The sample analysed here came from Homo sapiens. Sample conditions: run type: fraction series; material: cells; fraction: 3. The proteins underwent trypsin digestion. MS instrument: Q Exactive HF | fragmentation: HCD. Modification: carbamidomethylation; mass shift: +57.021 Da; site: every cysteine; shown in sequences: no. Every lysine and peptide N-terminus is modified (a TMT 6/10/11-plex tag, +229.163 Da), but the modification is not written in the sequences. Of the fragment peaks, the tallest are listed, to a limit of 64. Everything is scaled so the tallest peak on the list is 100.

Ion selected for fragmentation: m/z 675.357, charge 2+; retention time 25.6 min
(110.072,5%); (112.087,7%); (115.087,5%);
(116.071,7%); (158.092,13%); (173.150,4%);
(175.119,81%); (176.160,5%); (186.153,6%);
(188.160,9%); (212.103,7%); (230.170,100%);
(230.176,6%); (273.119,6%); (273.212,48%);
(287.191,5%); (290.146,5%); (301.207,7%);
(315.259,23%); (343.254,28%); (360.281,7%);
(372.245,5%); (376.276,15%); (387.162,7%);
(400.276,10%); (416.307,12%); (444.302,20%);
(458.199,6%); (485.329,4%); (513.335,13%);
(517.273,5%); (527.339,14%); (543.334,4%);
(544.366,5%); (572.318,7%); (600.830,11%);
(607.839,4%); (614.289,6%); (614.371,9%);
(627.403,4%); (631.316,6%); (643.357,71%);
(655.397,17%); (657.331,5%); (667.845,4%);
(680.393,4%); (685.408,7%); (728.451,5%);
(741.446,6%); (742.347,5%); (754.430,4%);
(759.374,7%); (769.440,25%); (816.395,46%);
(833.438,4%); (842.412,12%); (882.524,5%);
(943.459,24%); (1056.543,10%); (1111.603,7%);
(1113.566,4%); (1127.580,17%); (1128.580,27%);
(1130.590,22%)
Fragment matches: y1 (175.12) | y2 (290.15) | y4 (517.27) | y5 (631.32) | y6 (759.37) | b1 (343.25) | b2 (444.30) | b5 (833.44) | y1-NH3 (158.09) | y2-NH3 (273.12) | y3-NH3 (387.16) | y5-NH3 (614.29) | y6-NH3 (742.35) | y7-CH4SO (842.41) | y8-CH4SO (943.46) | b3-CH4SO (527.34) | b4-CH4SO (655.40) | b5-CH4SO (769.44) | b6-CH4SO (882.52) | a1 (315.26) | a2 (416.31) | precursor-CH4SO^2+ (643.36) | imm. R-NH3 (112.09) | cleaved tag (230.17)
Suggested sequence: LTM[Oxidation]QNLNDR
Confidence: likely, 65%
Competing matches: ITM[Oxidation]QNLNDR [long shot, 35%]
Measured neutral mass: 1348.699 Da